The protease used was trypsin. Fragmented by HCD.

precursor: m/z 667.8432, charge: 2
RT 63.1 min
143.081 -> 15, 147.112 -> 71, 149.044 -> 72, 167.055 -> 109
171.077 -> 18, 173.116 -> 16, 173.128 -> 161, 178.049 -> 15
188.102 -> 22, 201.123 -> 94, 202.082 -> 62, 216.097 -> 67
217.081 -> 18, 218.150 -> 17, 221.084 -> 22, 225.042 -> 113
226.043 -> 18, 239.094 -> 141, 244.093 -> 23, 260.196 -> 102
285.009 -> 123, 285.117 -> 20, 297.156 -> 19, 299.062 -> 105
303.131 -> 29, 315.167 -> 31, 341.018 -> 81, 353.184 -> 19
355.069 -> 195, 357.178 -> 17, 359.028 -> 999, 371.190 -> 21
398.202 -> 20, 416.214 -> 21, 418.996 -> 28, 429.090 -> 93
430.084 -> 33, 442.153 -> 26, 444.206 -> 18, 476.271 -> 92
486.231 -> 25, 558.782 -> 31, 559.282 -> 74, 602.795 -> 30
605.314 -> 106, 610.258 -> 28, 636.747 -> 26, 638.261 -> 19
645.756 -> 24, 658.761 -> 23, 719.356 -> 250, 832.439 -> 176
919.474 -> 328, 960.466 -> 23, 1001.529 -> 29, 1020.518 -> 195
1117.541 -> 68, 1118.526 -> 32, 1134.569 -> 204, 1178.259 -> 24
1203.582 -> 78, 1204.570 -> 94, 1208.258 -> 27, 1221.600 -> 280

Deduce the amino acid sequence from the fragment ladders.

The precursor sits at m/z 667.8432 with charge 2+, so the neutral mass is 1333.672 Da.

y series, C-terminal end first, starting from the mass of water plus a proton (19.018):
y1 147.112: +128.094 = K
y2 260.196: +113.084 = L/I
y4 476.271: +216.075 = a gap that could be D + T, or E + S
y5 605.314: +129.043 = E
y6 719.356: +114.042 = N
y7 832.439: +113.083 = L/I
y8 919.474: +87.035 = S
y9 1020.518: +101.044 = T
y10 1134.569: +114.051 = N
y11 1221.600: +87.031 = S
Last y ion to whole peptide (MH+): 113.08 = L/I

The b-ion series, read from the N-terminus, with a start of 1.007 (one proton):
b2 201.123: +200.116 = a gap that could be L/I + S, or T + V
b3 315.167: +114.044 = N
b4 416.214: +101.047 = T

Partial sequence: LSNTSLNE[216.075]LK. L = Leu or Ile.

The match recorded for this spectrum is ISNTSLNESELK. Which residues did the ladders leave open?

- SE: calculated 216.075, observed 216.075
The whole peptide comes to 1333.673 Da, against 1333.672 measured.

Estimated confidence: secure, 99%
Ions assigned: {"147.112": "y1", "173.128": "a2", "188.102": "internal NT-CO", "201.123": "b2", "202.082": "internal SN", "216.097": "internal NT", "217.081": "internal ES", "244.093": "internal NE", "260.196": "y2", "285.117": "internal SNT-H2O", "297.156": "b3-H2O", "303.131": "internal SNT", "315.167": "b3", "357.178": "internal LNE", "398.202": "b4-H2O", "416.214": "b4", "444.206": "internal SLNE", "476.271": "y4", "558.782": "y10-H2O^2+", "605.314": "y5", "719.356": "y6", "832.439": "y7", "919.474": "y8", "1020.518": "y9", "1117.541": "y10-NH3", "1134.569": "y10", "1203.582": "y11-H2O", "1204.570": "y11-NH3", "1221.600": "y11"}